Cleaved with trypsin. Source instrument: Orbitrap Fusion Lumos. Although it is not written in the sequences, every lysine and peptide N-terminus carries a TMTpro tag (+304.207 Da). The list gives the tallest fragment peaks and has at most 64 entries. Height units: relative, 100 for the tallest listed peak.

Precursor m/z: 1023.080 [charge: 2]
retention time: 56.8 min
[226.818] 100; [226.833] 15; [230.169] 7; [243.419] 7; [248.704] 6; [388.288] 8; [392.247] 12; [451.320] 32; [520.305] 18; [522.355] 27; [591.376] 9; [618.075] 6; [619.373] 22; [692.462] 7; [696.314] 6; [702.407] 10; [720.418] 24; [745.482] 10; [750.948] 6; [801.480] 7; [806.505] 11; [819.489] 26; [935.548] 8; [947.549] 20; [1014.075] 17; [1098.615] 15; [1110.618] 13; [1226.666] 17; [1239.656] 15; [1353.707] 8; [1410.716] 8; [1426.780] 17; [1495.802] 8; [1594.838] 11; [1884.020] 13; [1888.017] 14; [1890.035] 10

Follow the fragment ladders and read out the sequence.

From precursor m/z 1023.080 and charge 2+, the neutral mass comes to 2044.145 Da.

y ladder, starting at 19.018 for water plus a proton, read from the C-terminus:
y1 451.320: +432.302 = K(+304.21)
y2 522.355: +71.035 = A
y4 692.462: +170.107 = a gap (could be A + V, or G + L/I, in either order)
y5 806.505: +114.043 = N
y6 935.548: +129.043 = E
y7 1098.615: +163.067 = Y
y8 1226.666: +128.051 = Q
y10 1426.780: +200.114 = a gap (could be L/I + S, or T + V, in either order)
The gap from the last y ion to the whole peptide (MH+) is 618.37, which corresponds to a gap (residues unknown)

b-ion series, N-terminus onward, starting at 1.007 (a proton):
b1 392.247: +391.240 = S with the terminal +304.21
b2 520.305: +128.058 = Q
b3 619.373: +99.068 = V
b4 720.418: +101.045 = T
b5 819.489: +99.071 = V
b6 947.549: +128.060 = Q
b7 1110.618: +163.069 = Y
b8 1239.656: +129.038 = E
b9 1353.707: +114.051 = N
b10 1410.716: +57.009 = G
b12 1594.838: +184.122 = a gap (could be A + L/I, in either order)
Subtracting water and the last b ion from MH+: 432.30 = K(+304.21)

Given the precursor mass, the b ion at 1410.716 and the y ion at 522.355 break bonds that are 113.09 apart: L/I

Spectrum assigned to SQVTVQYENGIAK (calc. 2044.145 Da). Note that the steps do not separate L from I.

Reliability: 0.99
Peak annotations:
m/z 451.320: y1
m/z 522.355: y2
m/z 819.489: b5
m/z 720.418: b4
m/z 619.373: b3
m/z 947.549: b6
m/z 520.305: b2
m/z 1014.075: parent-H2O++
m/z 1426.780: y10
m/z 1226.666: y8
m/z 1239.656: b8
m/z 1098.615: y7
m/z 1110.618: b7
m/z 392.247: b1
m/z 806.505: y5
m/z 1594.838: b12
m/z 702.407: b4-H2O
m/z 591.376: a3
m/z 1353.707: b9
m/z 935.548: y6
m/z 1410.716: b10
m/z 801.480: b5-H2O
m/z 692.462: y4